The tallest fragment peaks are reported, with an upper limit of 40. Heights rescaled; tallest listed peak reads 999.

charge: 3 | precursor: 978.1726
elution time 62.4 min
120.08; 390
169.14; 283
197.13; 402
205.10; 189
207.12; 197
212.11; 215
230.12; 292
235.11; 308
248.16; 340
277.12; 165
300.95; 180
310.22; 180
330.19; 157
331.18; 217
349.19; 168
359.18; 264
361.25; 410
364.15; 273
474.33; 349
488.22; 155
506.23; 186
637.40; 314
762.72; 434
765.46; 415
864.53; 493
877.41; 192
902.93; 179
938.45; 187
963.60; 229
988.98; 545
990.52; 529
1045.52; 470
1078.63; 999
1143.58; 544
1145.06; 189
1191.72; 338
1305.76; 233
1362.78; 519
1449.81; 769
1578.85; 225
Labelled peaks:
y18(2+)	990.52
b2 +FS	235.11
b3-H2O	330.19
a2	207.12
imm F	120.08
Proposed sequence: FSLAYELEPNLLTANELEFHGALQGR
Probability: 0.60
Competing matches: anything else (prob. 0.40)
Precursor neutral mass: 2931.496 Da

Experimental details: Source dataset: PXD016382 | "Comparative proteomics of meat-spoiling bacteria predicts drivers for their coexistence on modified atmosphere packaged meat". Sample conditions: material: bacterial cells; medium: meat simulation medium; time: exponential growth phase. Digestion of the proteins employed trypsin. How were the spectra acquired? On Q Exactive HF-X, using HCD.